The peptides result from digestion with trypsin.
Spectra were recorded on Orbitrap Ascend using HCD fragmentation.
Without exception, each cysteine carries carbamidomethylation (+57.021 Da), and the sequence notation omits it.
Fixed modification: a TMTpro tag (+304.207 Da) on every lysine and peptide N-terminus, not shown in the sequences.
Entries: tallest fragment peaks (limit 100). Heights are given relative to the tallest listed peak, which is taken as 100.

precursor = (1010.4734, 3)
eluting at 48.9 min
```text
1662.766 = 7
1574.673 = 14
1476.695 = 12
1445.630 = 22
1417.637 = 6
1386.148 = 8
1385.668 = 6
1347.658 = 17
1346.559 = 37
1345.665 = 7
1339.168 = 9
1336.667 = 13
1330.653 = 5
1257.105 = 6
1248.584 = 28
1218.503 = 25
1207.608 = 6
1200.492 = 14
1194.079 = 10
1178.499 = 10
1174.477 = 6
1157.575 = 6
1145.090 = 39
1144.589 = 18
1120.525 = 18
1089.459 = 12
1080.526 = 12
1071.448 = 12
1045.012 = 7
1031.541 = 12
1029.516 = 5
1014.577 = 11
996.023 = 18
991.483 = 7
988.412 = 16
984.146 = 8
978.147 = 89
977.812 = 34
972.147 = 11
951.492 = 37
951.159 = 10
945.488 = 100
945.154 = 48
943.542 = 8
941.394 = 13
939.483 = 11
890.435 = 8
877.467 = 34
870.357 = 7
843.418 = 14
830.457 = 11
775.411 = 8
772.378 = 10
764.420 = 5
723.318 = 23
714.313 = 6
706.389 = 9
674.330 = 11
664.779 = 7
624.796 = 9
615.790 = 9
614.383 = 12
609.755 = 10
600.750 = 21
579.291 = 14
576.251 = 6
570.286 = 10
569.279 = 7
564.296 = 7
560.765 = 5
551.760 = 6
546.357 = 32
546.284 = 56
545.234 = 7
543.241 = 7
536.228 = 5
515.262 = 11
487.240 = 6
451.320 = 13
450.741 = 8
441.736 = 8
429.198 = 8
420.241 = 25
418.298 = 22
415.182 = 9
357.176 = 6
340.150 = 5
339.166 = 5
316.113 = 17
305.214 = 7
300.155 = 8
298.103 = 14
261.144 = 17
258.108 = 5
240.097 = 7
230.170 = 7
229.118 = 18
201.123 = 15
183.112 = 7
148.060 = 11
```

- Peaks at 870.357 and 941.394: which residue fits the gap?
  Between the peaks lies a gap of 71.037, matching alanine (A), for which the residue mass is 71.037.

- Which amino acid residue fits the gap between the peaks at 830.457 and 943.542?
  The gap is 113.085, which matches leucine or isoleucine (L/I), residue mass 113.084.

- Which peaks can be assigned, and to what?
  451.320 → y1
614.383 → y2
830.457 → y4
943.542 → y5
1014.577 → y6
764.420 → y10^2
877.467 → y12^2
1045.012 → y15^2
1080.526 → y16^2
420.241 → b1
870.357 → b5
941.394 → b6
996.023 → y15-H3PO4^2
1031.541 → y16-H3PO4^2
1144.589 → y18-H3PO4^2
546.284 → b3-H3PO4
772.378 → b5-H3PO4
843.418 → b6-H3PO4
1178.499 → b9-H3PO4
977.812 → parent-H3PO4^3
300.155 → internal EVA
429.198 → internal EEVA
305.214 → tag ion
978.147 → parent-H3PO4^3 M+1
1145.090 → y18-H3PO4^2 M+1

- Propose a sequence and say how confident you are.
  DGS(+79.97)PEAPAS(+79.97)PEREEVALSEYK, probability 0.99